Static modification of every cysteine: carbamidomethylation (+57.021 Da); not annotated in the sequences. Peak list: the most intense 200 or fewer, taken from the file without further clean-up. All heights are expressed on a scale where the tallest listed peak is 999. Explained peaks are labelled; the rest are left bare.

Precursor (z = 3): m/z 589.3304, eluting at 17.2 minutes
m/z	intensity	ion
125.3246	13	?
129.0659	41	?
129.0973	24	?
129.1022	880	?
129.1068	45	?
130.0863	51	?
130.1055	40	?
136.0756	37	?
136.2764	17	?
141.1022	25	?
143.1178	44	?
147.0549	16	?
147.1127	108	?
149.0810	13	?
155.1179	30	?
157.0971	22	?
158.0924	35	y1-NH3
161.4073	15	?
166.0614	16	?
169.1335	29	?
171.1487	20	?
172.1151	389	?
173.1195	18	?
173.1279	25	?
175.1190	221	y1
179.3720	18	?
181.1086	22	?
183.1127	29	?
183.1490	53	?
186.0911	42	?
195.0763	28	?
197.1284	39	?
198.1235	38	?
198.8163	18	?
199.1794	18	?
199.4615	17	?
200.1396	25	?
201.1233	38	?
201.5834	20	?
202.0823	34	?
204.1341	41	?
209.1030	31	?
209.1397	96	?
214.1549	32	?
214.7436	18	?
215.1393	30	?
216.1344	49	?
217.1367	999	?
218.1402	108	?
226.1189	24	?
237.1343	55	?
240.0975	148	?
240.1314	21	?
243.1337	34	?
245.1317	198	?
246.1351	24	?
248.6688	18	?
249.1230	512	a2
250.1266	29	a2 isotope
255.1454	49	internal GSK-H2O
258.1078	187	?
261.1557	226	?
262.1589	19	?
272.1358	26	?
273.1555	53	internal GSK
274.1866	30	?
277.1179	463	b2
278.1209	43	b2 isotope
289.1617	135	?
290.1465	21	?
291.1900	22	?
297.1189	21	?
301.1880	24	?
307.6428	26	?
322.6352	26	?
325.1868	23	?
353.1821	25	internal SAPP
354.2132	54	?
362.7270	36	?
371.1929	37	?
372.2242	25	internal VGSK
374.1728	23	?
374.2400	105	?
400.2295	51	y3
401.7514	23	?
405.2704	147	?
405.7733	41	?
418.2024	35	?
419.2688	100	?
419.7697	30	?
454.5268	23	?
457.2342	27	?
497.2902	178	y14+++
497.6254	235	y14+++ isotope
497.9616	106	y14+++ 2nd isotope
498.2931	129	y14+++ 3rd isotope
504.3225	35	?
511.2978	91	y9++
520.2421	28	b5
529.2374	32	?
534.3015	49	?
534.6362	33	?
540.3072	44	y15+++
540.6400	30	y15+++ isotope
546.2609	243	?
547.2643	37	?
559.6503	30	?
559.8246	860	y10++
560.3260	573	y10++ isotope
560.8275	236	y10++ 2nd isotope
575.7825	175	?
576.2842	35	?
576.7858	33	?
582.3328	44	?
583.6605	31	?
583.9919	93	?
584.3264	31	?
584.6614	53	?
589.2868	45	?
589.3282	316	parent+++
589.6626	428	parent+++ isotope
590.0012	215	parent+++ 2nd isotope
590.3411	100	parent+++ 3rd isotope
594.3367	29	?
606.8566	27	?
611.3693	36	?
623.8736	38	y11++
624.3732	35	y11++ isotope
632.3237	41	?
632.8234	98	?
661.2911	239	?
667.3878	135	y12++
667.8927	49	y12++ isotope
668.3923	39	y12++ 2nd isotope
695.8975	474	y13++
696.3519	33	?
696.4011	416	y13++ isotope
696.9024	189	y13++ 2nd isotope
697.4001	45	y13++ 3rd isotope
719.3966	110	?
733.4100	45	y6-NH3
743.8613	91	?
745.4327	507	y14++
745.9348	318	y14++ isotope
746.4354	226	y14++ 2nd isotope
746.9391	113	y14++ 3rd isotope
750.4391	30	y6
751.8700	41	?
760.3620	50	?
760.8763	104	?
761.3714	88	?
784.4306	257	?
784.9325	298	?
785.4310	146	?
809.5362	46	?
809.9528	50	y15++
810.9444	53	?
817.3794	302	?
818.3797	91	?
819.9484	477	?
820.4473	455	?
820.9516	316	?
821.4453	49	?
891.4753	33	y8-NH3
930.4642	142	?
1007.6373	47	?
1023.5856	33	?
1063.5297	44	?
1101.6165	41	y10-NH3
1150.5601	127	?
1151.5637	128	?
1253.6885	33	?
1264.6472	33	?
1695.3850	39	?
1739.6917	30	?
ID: FEVGSKPISAPPRPQR
Reliability: secure, 99%
Formula: C79H128N24O22 | Mass error: +3.3 ppm | Cleavages seen: 10 of 15 | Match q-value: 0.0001 | Protein: Chromosomal replication initiator protein DnaA (dnaA, B6EP46) | Species: Aliivibrio salmonicida | Order taken from the database: I8-A10, P11-R13, P14-Q15

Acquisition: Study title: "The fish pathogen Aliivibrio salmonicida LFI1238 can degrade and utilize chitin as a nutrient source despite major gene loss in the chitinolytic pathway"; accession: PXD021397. Species of origin: Aliivibrio salmonicida LFI1238. Sample details: strain: LFI1238; medium: minimal medium with 1% beta-chitin as sole carbon source; time: mid-exponential phase. Enzyme used for proteolysis: trypsin. Fragment spectra were generated by HCD and measured on Q Exactive.